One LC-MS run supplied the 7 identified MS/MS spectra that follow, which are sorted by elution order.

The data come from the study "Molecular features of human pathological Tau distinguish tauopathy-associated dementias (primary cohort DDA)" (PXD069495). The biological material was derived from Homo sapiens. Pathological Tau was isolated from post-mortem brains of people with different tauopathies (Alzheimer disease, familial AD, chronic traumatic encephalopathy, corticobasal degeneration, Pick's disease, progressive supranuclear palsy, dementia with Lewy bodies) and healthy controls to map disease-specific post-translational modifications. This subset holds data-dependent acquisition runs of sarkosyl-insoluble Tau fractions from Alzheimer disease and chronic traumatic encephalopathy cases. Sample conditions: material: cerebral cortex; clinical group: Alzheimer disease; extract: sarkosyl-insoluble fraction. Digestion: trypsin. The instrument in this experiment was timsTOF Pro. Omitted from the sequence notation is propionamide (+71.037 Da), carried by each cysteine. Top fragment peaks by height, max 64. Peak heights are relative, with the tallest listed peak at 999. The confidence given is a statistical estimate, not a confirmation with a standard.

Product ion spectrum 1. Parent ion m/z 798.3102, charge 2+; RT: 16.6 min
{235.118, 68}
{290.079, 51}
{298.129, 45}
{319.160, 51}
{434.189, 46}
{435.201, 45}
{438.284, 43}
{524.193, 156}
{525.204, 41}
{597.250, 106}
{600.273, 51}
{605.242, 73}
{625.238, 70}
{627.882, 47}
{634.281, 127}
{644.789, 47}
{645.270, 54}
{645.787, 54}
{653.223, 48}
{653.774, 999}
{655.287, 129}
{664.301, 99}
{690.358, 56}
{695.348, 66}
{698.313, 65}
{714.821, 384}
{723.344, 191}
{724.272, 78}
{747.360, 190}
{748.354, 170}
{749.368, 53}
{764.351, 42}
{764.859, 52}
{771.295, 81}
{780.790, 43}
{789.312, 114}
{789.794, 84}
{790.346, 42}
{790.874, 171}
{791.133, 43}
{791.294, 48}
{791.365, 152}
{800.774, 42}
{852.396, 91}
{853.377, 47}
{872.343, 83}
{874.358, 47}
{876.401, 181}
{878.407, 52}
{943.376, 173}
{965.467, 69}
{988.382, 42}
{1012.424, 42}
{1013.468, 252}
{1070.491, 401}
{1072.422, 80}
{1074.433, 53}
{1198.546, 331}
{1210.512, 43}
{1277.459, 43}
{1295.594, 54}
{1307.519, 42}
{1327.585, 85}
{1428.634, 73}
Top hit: CDPHEATCYDDGK
Assignment confidence: very strong, 99%
Identified fragments:
{235.118, 68} ?
{290.079, 51} b2
{298.129, 45} ?
{319.160, 51} y3
{434.189, 46} y4
{435.201, 45} ?
{438.284, 43} ?
{524.193, 156} b4
{525.204, 41} ?
{597.250, 106} y5
{600.273, 51} ?
{605.242, 73} y10²⁺
{625.238, 70} a5
{627.882, 47} ?
{634.281, 127} ?
{644.789, 47} ?
{645.270, 54} y11-NH3²⁺
{645.787, 54} ?
{653.223, 48} b5
{653.774, 999} y11²⁺
{655.287, 129} ?
{664.301, 99} ?
{690.358, 56} ?
{695.348, 66} ?
{698.313, 65} ?
{714.821, 384} ?
{723.344, 191} ?
{724.272, 78} b6
{747.360, 190} ?
{748.354, 170} ?
{749.368, 53} ?
{764.351, 42} ?
{764.859, 52} ?
{771.295, 81} y6
{780.790, 43} ?
{789.312, 114} precursor-H2O²⁺
{789.794, 84} precursor-NH3²⁺
{790.346, 42} ?
{790.874, 171} ?
{791.133, 43} ?
{791.294, 48} ?
{791.365, 152} ?
{800.774, 42} ?
{852.396, 91} ?
{853.377, 47} ?
{872.343, 83} y7
{874.358, 47} ?
{876.401, 181} ?
{878.407, 52} ?
{943.376, 173} y8
{965.467, 69} ?
{988.382, 42} ?
{1012.424, 42} ?
{1013.468, 252} ?
{1070.491, 401} ?
{1072.422, 80} y9
{1074.433, 53} ?
{1198.546, 331} ?
{1210.512, 43} ?
{1277.459, 43} b10
{1295.594, 54} ?
{1307.519, 42} ?
{1327.585, 85} ?
{1428.634, 73} ?

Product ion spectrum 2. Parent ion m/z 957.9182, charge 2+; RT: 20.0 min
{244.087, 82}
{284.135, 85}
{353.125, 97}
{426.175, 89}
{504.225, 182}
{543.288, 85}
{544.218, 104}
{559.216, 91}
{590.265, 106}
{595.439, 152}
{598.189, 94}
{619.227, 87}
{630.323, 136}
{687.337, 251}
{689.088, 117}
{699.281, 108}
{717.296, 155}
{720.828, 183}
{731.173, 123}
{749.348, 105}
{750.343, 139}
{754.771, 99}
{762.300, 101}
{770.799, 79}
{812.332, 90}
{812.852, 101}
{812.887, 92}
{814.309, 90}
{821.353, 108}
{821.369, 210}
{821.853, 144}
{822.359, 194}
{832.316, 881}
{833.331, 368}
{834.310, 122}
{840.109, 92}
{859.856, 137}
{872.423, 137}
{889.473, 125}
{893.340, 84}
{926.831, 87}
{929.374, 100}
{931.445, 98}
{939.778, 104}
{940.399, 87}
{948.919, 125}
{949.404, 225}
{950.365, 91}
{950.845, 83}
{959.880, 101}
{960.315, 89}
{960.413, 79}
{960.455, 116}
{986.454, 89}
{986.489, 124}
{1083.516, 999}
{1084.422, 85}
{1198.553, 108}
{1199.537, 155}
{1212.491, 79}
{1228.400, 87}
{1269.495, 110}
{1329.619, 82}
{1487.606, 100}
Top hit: SWGSGGGQDPGGGQGSGGGQPK
Assignment confidence: strong, 90%
Identified fragments:
{244.087, 82} ?
{284.135, 85} ?
{353.125, 97} ?
{426.175, 89} ?
{504.225, 182} ?
{543.288, 85} y6
{544.218, 104} ?
{559.216, 91} ?
{590.265, 106} ?
{595.439, 152} ?
{598.189, 94} ?
{619.227, 87} ?
{630.323, 136} y7
{687.337, 251} y8
{689.088, 117} ?
{699.281, 108} b8-H2O
{717.296, 155} b8
{720.828, 183} y17²⁺
{731.173, 123} ?
{749.348, 105} y18²⁺
{750.343, 139} ?
{754.771, 99} ?
{762.300, 101} ?
{770.799, 79} ?
{812.332, 90} ?
{812.852, 101} y20-NH3²⁺
{812.887, 92} ?
{814.309, 90} b9-H2O
{821.353, 108} ?
{821.369, 210} y20²⁺
{821.853, 144} ?
{822.359, 194} ?
{832.316, 881} b9
{833.331, 368} ?
{834.310, 122} ?
{840.109, 92} ?
{859.856, 137} ?
{872.423, 137} y10
{889.473, 125} ?
{893.340, 84} ?
{926.831, 87} ?
{929.374, 100} b10
{931.445, 98} ?
{939.778, 104} ?
{940.399, 87} ?
{948.919, 125} precursor-H2O²⁺
{949.404, 225} precursor-NH3²⁺
{950.365, 91} ?
{950.845, 83} ?
{959.880, 101} ?
{960.315, 89} ?
{960.413, 79} ?
{960.455, 116} ?
{986.454, 89} y12
{986.489, 124} ?
{1083.516, 999} y13
{1084.422, 85} ?
{1198.553, 108} y14
{1199.537, 155} ?
{1212.491, 79} ?
{1228.400, 87} ?
{1269.495, 110} ?
{1329.619, 82} ?
{1487.606, 100} ?

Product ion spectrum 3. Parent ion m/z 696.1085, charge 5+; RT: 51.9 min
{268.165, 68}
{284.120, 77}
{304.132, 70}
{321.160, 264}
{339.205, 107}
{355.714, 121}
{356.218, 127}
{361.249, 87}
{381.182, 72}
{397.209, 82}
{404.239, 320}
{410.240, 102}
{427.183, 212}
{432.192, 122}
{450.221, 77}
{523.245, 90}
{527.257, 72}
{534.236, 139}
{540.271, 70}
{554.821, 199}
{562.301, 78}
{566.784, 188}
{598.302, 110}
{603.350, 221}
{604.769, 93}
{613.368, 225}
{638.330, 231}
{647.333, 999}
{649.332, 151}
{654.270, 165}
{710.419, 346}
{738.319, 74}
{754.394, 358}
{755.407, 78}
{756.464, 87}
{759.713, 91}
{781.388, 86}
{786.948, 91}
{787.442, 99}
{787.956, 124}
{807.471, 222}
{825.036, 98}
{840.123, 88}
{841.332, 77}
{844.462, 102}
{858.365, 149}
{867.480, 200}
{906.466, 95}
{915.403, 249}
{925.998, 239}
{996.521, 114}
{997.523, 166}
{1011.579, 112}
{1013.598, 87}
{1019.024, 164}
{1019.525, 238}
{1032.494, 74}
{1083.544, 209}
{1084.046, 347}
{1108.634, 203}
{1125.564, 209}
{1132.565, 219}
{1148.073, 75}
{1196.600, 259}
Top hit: CEVNHFGFGPEGCKPCDCHPEGSLSLQCK
Assignment confidence: strong, 90%
Identified fragments:
{268.165, 68} ?
{284.120, 77} ?
{304.132, 70} y2-NH3
{321.160, 264} y2
{339.205, 107} ?
{355.714, 121} ?
{356.218, 127} ?
{361.249, 87} ?
{381.182, 72} ?
{397.209, 82} ?
{404.239, 320} ?
{410.240, 102} ?
{427.183, 212} ?
{432.192, 122} y3-NH3
{450.221, 77} ?
{523.245, 90} ?
{527.257, 72} ?
{534.236, 139} ?
{540.271, 70} ?
{554.821, 199} ?
{562.301, 78} y4
{566.784, 188} y10²⁺
{598.302, 110} ?
{603.350, 221} ?
{604.769, 93} ?
{613.368, 225} ?
{638.330, 231} ?
{647.333, 999} ?
{649.332, 151} y5
{654.270, 165} b5
{710.419, 346} ?
{738.319, 74} ?
{754.394, 358} ?
{755.407, 78} ?
{756.464, 87} ?
{759.713, 91} ?
{781.388, 86} ?
{786.948, 91} ?
{787.442, 99} ?
{787.956, 124} ?
{807.471, 222} ?
{825.036, 98} ?
{840.123, 88} ?
{841.332, 77} b7-NH3
{844.462, 102} ?
{858.365, 149} b7
{867.480, 200} ?
{906.466, 95} y8
{915.403, 249} y15²⁺
{925.998, 239} ?
{996.521, 114} ?
{997.523, 166} ?
{1011.579, 112} ?
{1013.598, 87} ?
{1019.024, 164} ?
{1019.525, 238} ?
{1032.494, 74} ?
{1083.544, 209} ?
{1084.046, 347} ?
{1108.634, 203} ?
{1125.564, 209} ?
{1132.565, 219} y10
{1148.073, 75} ?
{1196.600, 259} ?

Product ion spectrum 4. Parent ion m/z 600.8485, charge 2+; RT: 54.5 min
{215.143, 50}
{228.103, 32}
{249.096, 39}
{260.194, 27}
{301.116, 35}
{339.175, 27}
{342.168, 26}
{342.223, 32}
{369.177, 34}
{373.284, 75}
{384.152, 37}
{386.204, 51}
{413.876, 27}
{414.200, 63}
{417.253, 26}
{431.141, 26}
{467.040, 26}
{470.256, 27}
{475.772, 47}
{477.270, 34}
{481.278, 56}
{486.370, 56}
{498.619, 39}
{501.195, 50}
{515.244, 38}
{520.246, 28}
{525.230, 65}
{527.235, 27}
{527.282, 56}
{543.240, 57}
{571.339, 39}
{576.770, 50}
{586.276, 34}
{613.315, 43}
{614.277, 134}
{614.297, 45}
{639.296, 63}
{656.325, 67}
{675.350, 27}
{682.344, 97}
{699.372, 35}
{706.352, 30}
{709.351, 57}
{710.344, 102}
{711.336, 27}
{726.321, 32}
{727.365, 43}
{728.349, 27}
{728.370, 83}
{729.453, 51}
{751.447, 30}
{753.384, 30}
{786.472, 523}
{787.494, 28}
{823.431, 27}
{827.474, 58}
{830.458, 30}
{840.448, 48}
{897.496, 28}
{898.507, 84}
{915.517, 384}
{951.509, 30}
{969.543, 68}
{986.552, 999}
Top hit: TIAEGENLLLK
Assignment confidence: very strong, 99%
Identified fragments:
{215.143, 50} b2
{228.103, 32} ?
{249.096, 39} ?
{260.194, 27} y2
{301.116, 35} int(GEN)
{339.175, 27} ?
{342.168, 26} ?
{342.223, 32} ?
{369.177, 34} ?
{373.284, 75} y3
{384.152, 37} ?
{386.204, 51} ?
{413.876, 27} ?
{414.200, 63} int(GENL)
{417.253, 26} ?
{431.141, 26} ?
{467.040, 26} ?
{470.256, 27} ?
{475.772, 47} ?
{477.270, 34} ?
{481.278, 56} ?
{486.370, 56} y4
{498.619, 39} ?
{501.195, 50} ?
{515.244, 38} ?
{520.246, 28} ?
{525.230, 65} ?
{527.235, 27} ?
{527.282, 56} ?
{543.240, 57} ?
{571.339, 39} ?
{576.770, 50} ?
{586.276, 34} ?
{613.315, 43} ?
{614.277, 134} ?
{614.297, 45} ?
{639.296, 63} ?
{656.325, 67} ?
{675.350, 27} ?
{682.344, 97} ?
{699.372, 35} ?
{706.352, 30} ?
{709.351, 57} ?
{710.344, 102} ?
{711.336, 27} ?
{726.321, 32} ?
{727.365, 43} ?
{728.349, 27} ?
{728.370, 83} ?
{729.453, 51} y6
{751.447, 30} ?
{753.384, 30} ?
{786.472, 523} y7
{787.494, 28} ?
{823.431, 27} ?
{827.474, 58} ?
{830.458, 30} ?
{840.448, 48} ?
{897.496, 28} y8-H2O
{898.507, 84} ?
{915.517, 384} y8
{951.509, 30} ?
{969.543, 68} y9-NH3
{986.552, 999} y9

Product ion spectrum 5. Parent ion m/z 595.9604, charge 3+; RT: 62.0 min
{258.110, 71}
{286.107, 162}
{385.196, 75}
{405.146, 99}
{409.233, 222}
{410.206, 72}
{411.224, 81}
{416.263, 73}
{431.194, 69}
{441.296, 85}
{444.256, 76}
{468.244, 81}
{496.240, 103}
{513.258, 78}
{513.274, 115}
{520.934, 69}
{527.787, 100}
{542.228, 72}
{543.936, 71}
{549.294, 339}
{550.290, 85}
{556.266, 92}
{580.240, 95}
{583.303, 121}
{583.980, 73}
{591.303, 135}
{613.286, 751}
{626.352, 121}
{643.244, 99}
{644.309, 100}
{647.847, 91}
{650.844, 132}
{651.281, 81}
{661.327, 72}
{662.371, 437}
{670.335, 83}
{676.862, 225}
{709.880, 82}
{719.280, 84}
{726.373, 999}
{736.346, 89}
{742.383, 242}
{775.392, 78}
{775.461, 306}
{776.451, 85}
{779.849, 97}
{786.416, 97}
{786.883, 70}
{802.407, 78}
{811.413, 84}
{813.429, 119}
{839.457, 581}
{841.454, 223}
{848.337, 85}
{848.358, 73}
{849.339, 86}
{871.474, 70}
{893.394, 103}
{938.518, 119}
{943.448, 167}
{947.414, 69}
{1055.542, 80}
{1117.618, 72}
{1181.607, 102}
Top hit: SSEMGIENVILGM(+15.99)PHR
Assignment confidence: very strong, 99%
Identified fragments:
{258.110, 71} ?
{286.107, 162} b3-H2O
{385.196, 75} ?
{405.146, 99} int(SEMG)
{409.233, 222} y3
{410.206, 72} ?
{411.224, 81} ?
{416.263, 73} ?
{431.194, 69} int(EMGI)
{441.296, 85} ?
{444.256, 76} ?
{468.244, 81} ?
{496.240, 103} ?
{513.258, 78} ?
{513.274, 115} ?
{520.934, 69} ?
{527.787, 100} ?
{542.228, 72} ?
{543.936, 71} ?
{549.294, 339} ?
{550.290, 85} ?
{556.266, 92} y4
{580.240, 95} ?
{583.303, 121} ?
{583.980, 73} ?
{591.303, 135} y10²⁺
{613.286, 751} y5
{626.352, 121} ?
{643.244, 99} ?
{644.309, 100} ?
{647.847, 91} y11²⁺
{650.844, 132} ?
{651.281, 81} ?
{661.327, 72} ?
{662.371, 437} y6-CH4SO
{670.335, 83} ?
{676.862, 225} ?
{709.880, 82} ?
{719.280, 84} ?
{726.373, 999} y6
{736.346, 89} ?
{742.383, 242} ?
{775.392, 78} ?
{775.461, 306} y7-CH4SO
{776.451, 85} ?
{779.849, 97} ?
{786.416, 97} ?
{786.883, 70} ?
{802.407, 78} ?
{811.413, 84} ?
{813.429, 119} ?
{839.457, 581} y7
{841.454, 223} ?
{848.337, 85} b8
{848.358, 73} ?
{849.339, 86} b8 iso1
{871.474, 70} ?
{893.394, 103} ?
{938.518, 119} y8
{943.448, 167} ?
{947.414, 69} b9
{1055.542, 80} ?
{1117.618, 72} ?
{1181.607, 102} y10

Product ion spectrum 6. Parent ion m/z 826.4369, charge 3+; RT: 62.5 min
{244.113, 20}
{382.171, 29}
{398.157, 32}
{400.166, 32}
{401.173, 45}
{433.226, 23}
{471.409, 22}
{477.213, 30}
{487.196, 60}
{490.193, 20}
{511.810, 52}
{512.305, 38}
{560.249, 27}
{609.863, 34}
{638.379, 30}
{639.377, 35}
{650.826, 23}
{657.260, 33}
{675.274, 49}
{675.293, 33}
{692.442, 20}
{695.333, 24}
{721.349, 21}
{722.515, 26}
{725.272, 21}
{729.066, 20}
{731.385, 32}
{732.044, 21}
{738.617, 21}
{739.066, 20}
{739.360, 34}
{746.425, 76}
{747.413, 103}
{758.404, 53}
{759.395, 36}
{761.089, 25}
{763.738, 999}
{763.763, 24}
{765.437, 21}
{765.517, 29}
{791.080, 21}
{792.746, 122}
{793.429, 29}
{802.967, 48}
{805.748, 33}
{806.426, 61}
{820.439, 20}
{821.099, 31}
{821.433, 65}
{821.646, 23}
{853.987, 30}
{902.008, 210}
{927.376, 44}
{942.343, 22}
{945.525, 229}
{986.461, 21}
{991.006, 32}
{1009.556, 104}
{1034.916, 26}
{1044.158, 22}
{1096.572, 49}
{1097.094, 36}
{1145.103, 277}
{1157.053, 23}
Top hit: TSPCQSPTISEGPVPSLPIRPSR
Assignment confidence: strong, 90%
Identified fragments:
{244.113, 20} ?
{382.171, 29} ?
{398.157, 32} ?
{400.166, 32} int(PCQ)
{401.173, 45} ?
{433.226, 23} ?
{471.409, 22} ?
{477.213, 30} ?
{487.196, 60} int(SPCQ)
{490.193, 20} ?
{511.810, 52} y9²⁺
{512.305, 38} ?
{560.249, 27} ?
{609.863, 34} y11²⁺
{638.379, 30} y12²⁺
{639.377, 35} ?
{650.826, 23} ?
{657.260, 33} b6-H2O
{675.274, 49} b6
{675.293, 33} ?
{692.442, 20} ?
{695.333, 24} ?
{721.349, 21} ?
{722.515, 26} ?
{725.272, 21} ?
{729.066, 20} ?
{731.385, 32} y20³⁺
{732.044, 21} ?
{738.617, 21} ?
{739.066, 20} ?
{739.360, 34} ?
{746.425, 76} y14²⁺
{747.413, 103} ?
{758.404, 53} ?
{759.395, 36} ?
{761.089, 25} ?
{763.738, 999} y21³⁺
{763.763, 24} ?
{765.437, 21} ?
{765.517, 29} ?
{791.080, 21} ?
{792.746, 122} y22³⁺
{793.429, 29} ?
{802.967, 48} y15²⁺
{805.748, 33} ?
{806.426, 61} ?
{820.439, 20} precursor-H2O³⁺
{821.099, 31} ?
{821.433, 65} ?
{821.646, 23} ?
{853.987, 30} ?
{902.008, 210} y17²⁺
{927.376, 44} ?
{942.343, 22} ?
{945.525, 229} y18²⁺
{986.461, 21} b9
{991.006, 32} ?
{1009.556, 104} y19²⁺
{1034.916, 26} ?
{1044.158, 22} ?
{1096.572, 49} y20²⁺
{1097.094, 36} ?
{1145.103, 277} y21²⁺
{1157.053, 23} ?

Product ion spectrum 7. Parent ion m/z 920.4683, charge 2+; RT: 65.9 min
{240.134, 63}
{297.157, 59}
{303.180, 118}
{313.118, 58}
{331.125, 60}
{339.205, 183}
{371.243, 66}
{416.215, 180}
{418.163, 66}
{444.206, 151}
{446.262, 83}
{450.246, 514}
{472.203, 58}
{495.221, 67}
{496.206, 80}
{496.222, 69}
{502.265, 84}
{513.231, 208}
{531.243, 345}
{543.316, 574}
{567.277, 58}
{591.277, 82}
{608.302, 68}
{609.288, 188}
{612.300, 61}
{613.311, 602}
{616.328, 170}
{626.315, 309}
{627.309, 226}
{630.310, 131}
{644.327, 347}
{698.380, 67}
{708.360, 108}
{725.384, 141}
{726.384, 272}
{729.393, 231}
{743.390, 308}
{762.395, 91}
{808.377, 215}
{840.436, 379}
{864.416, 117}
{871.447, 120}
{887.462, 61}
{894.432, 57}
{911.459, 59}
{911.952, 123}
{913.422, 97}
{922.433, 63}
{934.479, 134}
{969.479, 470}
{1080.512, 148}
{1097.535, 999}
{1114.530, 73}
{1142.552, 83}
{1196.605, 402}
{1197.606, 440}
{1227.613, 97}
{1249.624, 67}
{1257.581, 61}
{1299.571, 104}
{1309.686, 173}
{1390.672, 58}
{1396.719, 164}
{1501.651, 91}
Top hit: KIIEEEEEINYM(+15.99)KR
Assignment confidence: strong, 85%
Not ruled out: KIIEEEEENIYM(+15.99)KR - very weak, 5%
The peaks leave doubt about the order of one residue pair.
Identified fragments under the best match:
{240.134, 63} ?
{297.157, 59} ?
{303.180, 118} ?
{313.118, 58} ?
{331.125, 60} ?
{339.205, 183} ?
{371.243, 66} ?
{416.215, 180} ?
{418.163, 66} ?
{444.206, 151} ?
{446.262, 83} ?
{450.246, 514} y3
{472.203, 58} ?
{495.221, 67} ?
{496.206, 80} ?
{496.222, 69} ?
{502.265, 84} ?
{513.231, 208} ?
{531.243, 345} ?
{543.316, 574} ?
{567.277, 58} ?
{591.277, 82} ?
{608.302, 68} ?
{609.288, 188} ?
{612.300, 61} ?
{613.311, 602} y4
{616.328, 170} ?
{626.315, 309} ?
{627.309, 226} ?
{630.310, 131} ?
{644.327, 347} ?
{698.380, 67} ?
{708.360, 108} ?
{725.384, 141} ?
{726.384, 272} ?
{729.393, 231} ?
{743.390, 308} ?
{762.395, 91} ?
{808.377, 215} ?
{840.436, 379} y6
{864.416, 117} ?
{871.447, 120} b7
{887.462, 61} ?
{894.432, 57} ?
{911.459, 59} precursor-H2O²⁺
{911.952, 123} precursor-NH3²⁺
{913.422, 97} ?
{922.433, 63} ?
{934.479, 134} ?
{969.479, 470} y7
{1080.512, 148} y8-H2O
{1097.535, 999} ?
{1114.530, 73} ?
{1142.552, 83} ?
{1196.605, 402} ?
{1197.606, 440} ?
{1227.613, 97} b10
{1249.624, 67} ?
{1257.581, 61} ?
{1299.571, 104} ?
{1309.686, 173} ?
{1390.672, 58} b11
{1396.719, 164} ?
{1501.651, 91} ?
Another precursor seems to contribute: NLIDEDGNNQWPEGLK/2 at m/z 921.44, with y4 446.262, y5 543.316, y6 729.393, y10 1142.552, y11 1257.581, y13 1501.651